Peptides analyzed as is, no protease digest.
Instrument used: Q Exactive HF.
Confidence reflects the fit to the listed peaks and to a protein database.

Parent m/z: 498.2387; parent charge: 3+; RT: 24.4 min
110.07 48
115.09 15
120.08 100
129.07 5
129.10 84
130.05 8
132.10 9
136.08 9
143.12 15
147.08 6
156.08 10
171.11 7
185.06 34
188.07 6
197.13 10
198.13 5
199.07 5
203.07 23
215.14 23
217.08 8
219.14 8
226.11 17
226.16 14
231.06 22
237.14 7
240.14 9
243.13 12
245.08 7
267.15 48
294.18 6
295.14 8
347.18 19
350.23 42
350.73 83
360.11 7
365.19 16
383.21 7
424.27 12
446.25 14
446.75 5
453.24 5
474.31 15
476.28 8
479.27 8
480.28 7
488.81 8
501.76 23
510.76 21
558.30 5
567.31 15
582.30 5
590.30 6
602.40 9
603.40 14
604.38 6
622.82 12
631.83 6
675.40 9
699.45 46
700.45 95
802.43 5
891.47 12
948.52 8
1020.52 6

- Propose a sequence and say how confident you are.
  #1 DDEIESEAKKESL - firm, 99%

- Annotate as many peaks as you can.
  132.10	y1
219.14	y2
476.28	y4
604.38	y5
675.40	y6
891.47	y8
446.25	y8++
1020.52	y9
510.76	y9++
567.31	y10++
631.83	y11++
231.06	b2
360.11	b3
501.76	y9-H2O++
558.30	y10-H2O++
622.82	y11-H2O++
203.07	a2

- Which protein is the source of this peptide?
  Nexilin (NEXN, Q0ZGT2), residues 230 to 242.

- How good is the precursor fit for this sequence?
  Compared with the calculated m/z (498.2386), the error amounts to +0.1 ppm.

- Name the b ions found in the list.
  b2 and b3.